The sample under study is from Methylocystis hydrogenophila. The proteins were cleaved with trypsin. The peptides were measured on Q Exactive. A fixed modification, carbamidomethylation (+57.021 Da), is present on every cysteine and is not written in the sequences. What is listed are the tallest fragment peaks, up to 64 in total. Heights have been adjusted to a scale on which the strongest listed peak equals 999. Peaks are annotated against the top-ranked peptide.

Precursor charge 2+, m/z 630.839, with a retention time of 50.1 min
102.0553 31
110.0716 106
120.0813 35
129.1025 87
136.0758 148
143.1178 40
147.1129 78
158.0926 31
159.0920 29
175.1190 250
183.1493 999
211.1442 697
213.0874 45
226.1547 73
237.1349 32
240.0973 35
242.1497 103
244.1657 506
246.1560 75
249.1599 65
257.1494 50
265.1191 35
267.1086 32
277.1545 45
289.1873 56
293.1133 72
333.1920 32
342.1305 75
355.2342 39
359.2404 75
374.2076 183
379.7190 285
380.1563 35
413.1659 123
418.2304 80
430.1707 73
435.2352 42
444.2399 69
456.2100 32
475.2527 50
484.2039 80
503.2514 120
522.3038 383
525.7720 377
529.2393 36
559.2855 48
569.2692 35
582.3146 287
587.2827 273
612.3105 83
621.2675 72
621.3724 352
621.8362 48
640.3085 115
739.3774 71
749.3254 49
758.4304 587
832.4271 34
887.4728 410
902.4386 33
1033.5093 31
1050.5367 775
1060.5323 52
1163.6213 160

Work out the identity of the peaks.
immonium E 102.0553 | immonium H 110.0716 | immonium Y 136.0758 | y1-NH3 158.0926 | y1 175.1190 | a2 183.1493 | b2 211.1442 | internal-HV 237.1349 | y2 246.1560 | internal-LY-CO 249.1599 | internal-YE-CO 265.1191 | internal-EH 267.1086 | internal-LY 277.1545 | internal-YE 293.1133 | y3 359.2404 | b3 374.2076 | y6²⁺ 379.7190 | internal-YEH 430.1707 | y7-H2O²⁺ 435.2352 | y7²⁺ 444.2399 | a4 475.2527 | b4 503.2514 | y4 522.3038 | y8²⁺ 525.7720 | internal-YEHV 529.2393 | y9²⁺ 582.3146 | a5 612.3105 | y5 621.3724 | prec-H2O²⁺ 621.8362 | b5 640.3085 | b6 739.3774 | y6 758.4304 | y7 887.4728 | b7 902.4386 | y8-NH3 1033.5093 | y8 1050.5367 | y9 1163.6213

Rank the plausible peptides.
PLYEHVYLAR
Certainty: near certain
Also possible: none

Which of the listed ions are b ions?
b2, b3, b4, b5, b6 and b7.

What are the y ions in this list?
y1, y2, y3, y4, y5, y6, y7, y8 and y9.